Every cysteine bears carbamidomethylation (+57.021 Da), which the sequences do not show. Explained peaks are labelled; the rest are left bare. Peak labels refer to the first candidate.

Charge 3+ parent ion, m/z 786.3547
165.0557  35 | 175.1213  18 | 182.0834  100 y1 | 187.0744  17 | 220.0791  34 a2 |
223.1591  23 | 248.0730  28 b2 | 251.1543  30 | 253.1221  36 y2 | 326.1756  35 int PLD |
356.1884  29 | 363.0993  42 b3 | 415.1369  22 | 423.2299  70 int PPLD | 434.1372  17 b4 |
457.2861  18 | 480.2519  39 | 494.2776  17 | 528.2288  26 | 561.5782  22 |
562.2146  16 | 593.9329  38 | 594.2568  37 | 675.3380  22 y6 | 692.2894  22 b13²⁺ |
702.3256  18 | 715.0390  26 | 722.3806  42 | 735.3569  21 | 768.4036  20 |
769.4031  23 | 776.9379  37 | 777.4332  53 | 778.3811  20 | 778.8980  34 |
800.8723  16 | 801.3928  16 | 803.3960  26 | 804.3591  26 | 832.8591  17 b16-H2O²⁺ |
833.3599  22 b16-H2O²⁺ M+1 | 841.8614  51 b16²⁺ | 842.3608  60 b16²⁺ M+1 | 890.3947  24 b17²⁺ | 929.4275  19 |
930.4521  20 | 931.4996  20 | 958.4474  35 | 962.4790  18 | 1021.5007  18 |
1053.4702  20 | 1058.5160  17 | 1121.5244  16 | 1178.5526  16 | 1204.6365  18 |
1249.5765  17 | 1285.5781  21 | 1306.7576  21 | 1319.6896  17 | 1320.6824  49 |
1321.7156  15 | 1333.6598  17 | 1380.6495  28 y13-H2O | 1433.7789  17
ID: CSDAAGYPHATHDLEGPPLDAY (90%)
PTMs: only the fixed ones
Molecular formula: C102H145N27O36S
Monoisotopic mass: 2356.0066 Da
Error: +15.1 ppm
Explained intensity: 35%
Backbone bonds with an ion: 8 of 21
Species: Homo sapiens
Neutral mass: 2356.042 Da
Peptide ends: one end was not made by the enzyme

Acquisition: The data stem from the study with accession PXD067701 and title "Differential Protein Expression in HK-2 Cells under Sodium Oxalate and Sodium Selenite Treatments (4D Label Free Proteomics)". The material is from Homo sapiens. The sample: strain: HK-2; material: cells. Digestion: trypsin. Spectra were acquired by HCD fragmentation; the instrument was Q Exactive.